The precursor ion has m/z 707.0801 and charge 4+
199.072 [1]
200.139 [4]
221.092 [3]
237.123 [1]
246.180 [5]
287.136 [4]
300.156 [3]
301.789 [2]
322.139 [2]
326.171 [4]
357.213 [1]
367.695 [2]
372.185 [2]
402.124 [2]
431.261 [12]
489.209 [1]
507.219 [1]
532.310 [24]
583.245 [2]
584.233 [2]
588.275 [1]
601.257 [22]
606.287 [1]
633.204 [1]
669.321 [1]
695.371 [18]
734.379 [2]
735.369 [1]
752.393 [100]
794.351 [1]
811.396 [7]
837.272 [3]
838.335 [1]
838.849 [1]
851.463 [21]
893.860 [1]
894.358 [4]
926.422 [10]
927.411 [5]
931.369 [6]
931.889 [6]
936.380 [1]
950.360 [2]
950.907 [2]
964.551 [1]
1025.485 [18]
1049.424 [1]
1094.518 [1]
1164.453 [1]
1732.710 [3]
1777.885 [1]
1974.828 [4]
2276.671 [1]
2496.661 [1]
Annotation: y2 246.180, y4 431.261, y5 532.310, y6 695.371, y7 752.393, y8 851.463, y9 964.551, b2 200.139, b4 372.185, b6 601.257, b8 811.396, b9 926.422, b10 1025.485, b13++ 838.335, b14 1732.710, b15++ 931.369, b16 1974.828, y3-NH3 357.213, y7-H2O 734.379, y7-NH3 735.369, y7-H2O++ 367.695, b6-H2O 583.245, b6-NH3 584.233, int GY 221.092, int TGQ 287.136, int EIG 300.156, int GYT 322.139, int DPL 326.171, int GDND 402.124
Suggested sequence: AKGDNDPLDVC(+305.07)EIGELVGYTGQVK
Assignment confidence: 0.85
Next best: none
Mods: glutathionylation on C11 | Chemical formula: C118H189N31O45S2 | Precursor error: +0.6 ppm | Matched intensity: 87% | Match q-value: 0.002 | Protein's organism: Sordaria macrospora | Order not shown by the fragments: A1-K2, G3-D4, N5-D6, P7-L8, C11-I13, G21-Q22, V23-K24

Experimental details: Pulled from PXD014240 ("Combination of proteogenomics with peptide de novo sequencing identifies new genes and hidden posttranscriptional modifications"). Sampled organism(s): Sordaria macrospora. Conditions of this sample: strain: R19027 (wild type); genotype: wild type; genome: PRJNA391581; material: mycelium; time: 7 days; medium: BMM liquid medium; method: trypsin digestion, pH 8. The sample was digested using trypsin.